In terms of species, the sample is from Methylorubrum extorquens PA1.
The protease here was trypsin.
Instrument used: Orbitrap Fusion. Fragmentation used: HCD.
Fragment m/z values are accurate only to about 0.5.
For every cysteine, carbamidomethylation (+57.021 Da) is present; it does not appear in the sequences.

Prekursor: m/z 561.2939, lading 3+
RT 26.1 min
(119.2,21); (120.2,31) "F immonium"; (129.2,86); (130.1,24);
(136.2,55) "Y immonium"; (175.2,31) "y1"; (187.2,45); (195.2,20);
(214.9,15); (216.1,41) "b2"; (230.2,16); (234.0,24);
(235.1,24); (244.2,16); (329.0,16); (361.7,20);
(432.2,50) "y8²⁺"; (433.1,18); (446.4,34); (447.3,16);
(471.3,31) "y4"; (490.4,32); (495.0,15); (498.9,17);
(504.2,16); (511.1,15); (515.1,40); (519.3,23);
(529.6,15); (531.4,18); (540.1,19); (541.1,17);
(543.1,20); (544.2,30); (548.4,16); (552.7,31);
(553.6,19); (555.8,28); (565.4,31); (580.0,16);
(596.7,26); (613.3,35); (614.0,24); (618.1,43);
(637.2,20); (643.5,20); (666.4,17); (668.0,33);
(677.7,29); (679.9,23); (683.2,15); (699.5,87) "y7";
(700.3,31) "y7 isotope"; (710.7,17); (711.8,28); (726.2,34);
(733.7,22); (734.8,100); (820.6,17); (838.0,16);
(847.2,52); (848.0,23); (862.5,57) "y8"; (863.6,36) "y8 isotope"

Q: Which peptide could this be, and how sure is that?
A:
1. SKLESGFAYGGNPAKR - near certain, 99%

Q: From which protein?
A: Gamma carbonic anhydrase family protein (KEC54_08705, A0A2N9AUV5), residues 130 to 145.

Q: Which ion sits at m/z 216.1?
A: m/z 216.1: b2, the first 2 residues (SK), charge 1+.

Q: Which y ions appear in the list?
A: y1, y4, y7 and y8.

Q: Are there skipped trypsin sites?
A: Cleavage was missed after K2 and K15, for a total of 2.